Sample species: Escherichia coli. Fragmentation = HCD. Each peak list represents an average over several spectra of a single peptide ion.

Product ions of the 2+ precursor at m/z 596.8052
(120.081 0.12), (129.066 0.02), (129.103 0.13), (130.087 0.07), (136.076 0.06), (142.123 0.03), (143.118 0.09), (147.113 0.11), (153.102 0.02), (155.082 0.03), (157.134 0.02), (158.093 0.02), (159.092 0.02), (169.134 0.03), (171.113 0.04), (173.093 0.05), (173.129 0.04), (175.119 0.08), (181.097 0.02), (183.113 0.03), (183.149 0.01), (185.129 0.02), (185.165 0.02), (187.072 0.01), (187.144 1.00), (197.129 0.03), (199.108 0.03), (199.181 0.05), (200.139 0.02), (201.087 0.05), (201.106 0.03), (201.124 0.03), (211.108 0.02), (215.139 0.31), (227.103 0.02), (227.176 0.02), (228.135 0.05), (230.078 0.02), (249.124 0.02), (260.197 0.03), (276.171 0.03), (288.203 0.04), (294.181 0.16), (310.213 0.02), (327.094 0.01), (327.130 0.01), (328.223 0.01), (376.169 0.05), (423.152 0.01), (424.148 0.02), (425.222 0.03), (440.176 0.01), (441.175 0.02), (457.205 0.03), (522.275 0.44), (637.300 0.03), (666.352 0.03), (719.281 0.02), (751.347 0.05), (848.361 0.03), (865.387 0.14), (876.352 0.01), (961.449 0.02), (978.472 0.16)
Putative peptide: TLLNNDPMFK
Estimated confidence: 0.99
Chemical formula: C53H85N13O16S
Calculated monoisotopic mass: 1191.5958 Da
Matched intensity: 75%
Cleavages seen: 8 of 9
Order not fixed by the main ion series: T1-L2
Fragment annotation:
(120.081 0.12) "Imm-F", (129.066 0.02) "unassigned", (129.103 0.13) "y1-H2O", (130.087 0.07) "y1-NH3", (136.076 0.06) "unassigned", (142.123 0.03) "unassigned", (143.118 0.09) "unassigned", (147.113 0.11) "y1", (153.102 0.02) "unassigned", (155.082 0.03) "unassigned", (157.134 0.02) "unassigned", (158.093 0.02) "unassigned", (159.092 0.02) "unassigned", (169.134 0.03) "unassigned", (171.113 0.04) "unassigned", (173.093 0.05) "unassigned", (173.129 0.04) "unassigned", (175.119 0.08) "unassigned", (181.097 0.02) "unassigned", (183.113 0.03) "unassigned", (183.149 0.01) "unassigned", (185.129 0.02) "unassigned", (185.165 0.02) "unassigned", (187.072 0.01) "unassigned", (187.144 1.00) "a2", (197.129 0.03) "b2-H2O", (199.108 0.03) "unassigned", (199.181 0.05) "internal-LL-CO", (200.139 0.02) "internal-LN-CO", (201.087 0.05) "unassigned", (201.106 0.03) "unassigned", (201.124 0.03) "unassigned", (211.108 0.02) "unassigned", (215.139 0.31) "b2", (227.103 0.02) "unassigned", (227.176 0.02) "internal-LL", (228.135 0.05) "internal-LN", (230.078 0.02) "internal-ND", (249.124 0.02) "unassigned", (260.197 0.03) "unassigned", (276.171 0.03) "y2-H2O", (288.203 0.04) "unassigned", (294.181 0.16) "y2", (310.213 0.02) "b3-H2O", (327.094 0.01) "unassigned", (327.130 0.01) "internal-NDP", (328.223 0.01) "b3", (376.169 0.05) "internal-PMF", (423.152 0.01) "unassigned", (424.148 0.02) "unassigned", (425.222 0.03) "y3", (440.176 0.01) "unassigned", (441.175 0.02) "internal-NNDP", (457.205 0.03) "internal-LNND", (522.275 0.44) "y4", (637.300 0.03) "y5", (666.352 0.03) "unassigned", (719.281 0.02) "unassigned", (751.347 0.05) "y6", (848.361 0.03) "y7-NH3", (865.387 0.14) "y7", (876.352 0.01) "unassigned", (961.449 0.02) "y8-NH3", (978.472 0.16) "y8"